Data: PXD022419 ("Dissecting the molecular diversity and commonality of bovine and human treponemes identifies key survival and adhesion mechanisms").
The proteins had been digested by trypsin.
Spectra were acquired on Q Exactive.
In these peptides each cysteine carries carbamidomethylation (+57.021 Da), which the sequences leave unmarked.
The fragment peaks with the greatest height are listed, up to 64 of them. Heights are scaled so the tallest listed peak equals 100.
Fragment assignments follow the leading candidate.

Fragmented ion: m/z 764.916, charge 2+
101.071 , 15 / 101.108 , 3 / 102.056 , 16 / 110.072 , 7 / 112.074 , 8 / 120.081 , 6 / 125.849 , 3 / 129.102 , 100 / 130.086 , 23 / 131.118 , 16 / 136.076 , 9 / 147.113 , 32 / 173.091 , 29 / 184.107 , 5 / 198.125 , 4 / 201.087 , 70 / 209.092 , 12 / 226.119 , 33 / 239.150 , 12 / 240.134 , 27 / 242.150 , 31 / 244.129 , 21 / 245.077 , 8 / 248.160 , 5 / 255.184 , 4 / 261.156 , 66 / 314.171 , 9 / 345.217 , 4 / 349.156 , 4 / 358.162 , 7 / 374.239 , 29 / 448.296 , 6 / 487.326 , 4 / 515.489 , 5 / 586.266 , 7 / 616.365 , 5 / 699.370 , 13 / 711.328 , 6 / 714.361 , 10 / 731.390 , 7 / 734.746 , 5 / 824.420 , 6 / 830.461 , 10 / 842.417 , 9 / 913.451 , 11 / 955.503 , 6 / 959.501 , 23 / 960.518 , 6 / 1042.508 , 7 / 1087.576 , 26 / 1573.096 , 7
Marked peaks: 129.102 = y1-H2O, 201.087 = b2, 261.156 = y2, 147.113 = y1, 242.150 = IQ internal, 173.091 = a2, 374.239 = y3, 959.501 = y8, 130.086 = y1-NH3, 244.129 = y2-NH3, 102.056 = E immonium, 101.071 = Q immonium, 699.370 = b6, 913.451 = b8, 830.461 = y7, 714.361 = y6-NH3, 314.171 = b3, 245.077 = DE internal, 731.390 = y6, 1042.508 = b9, 358.162 = DEI internal, 616.365 = y5, 487.326 = y4, 101.108 = K immonium
Leading candidate: AEIQKEVDEILNK
Conf.: 0.99
Modified residues: none
Formula: C66H113N17O24
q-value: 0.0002